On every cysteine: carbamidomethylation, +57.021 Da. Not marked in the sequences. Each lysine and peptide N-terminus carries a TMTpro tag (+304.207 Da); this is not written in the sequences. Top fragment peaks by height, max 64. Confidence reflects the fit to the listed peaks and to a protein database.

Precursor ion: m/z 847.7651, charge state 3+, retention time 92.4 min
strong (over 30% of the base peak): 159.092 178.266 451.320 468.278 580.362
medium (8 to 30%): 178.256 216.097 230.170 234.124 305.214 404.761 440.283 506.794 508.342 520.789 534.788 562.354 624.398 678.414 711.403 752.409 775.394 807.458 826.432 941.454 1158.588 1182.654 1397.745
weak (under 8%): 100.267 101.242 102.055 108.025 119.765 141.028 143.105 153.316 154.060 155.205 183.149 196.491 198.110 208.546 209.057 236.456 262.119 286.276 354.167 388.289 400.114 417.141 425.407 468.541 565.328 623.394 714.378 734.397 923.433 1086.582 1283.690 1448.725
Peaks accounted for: 451.320 [y1], 580.362 [y2], 711.403 [y3], 826.432 [y4], 941.454 [y5], 468.278 [b1], 565.328 [b2], 678.414 [b3], 807.458 [b4], 562.354 [y2-H2O], 1397.745 [b10-NH3], 440.283 [a1], 216.097 [internal-TN], 417.141 [internal-WDD], 102.055 [imm. E], 159.092 [imm. W], 305.214 [whole tag]
Suggested sequence: YPIEHGVVTNWDDMEK
Match probability: 90%
Competing matches: none close
Molecular formula: C102[13C]14H175N23[15N]4O34S
Calculated monoisotopic mass: 2540.2867 Da
Precursor mass error: -5.2 ppm
Intensity explained: 56%
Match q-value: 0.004
Organism: Mus musculus
Neutral mass: 2540.273 Da
Residues the ladder does not order: H5-W11

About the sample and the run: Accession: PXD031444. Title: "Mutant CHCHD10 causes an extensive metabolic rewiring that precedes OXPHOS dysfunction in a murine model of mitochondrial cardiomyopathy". Sample source (organism): Mus musculus. Experimental condition: material: heart. The digesting enzyme was trypsin. Instrument: Orbitrap Fusion Lumos (fragmentation by HCD).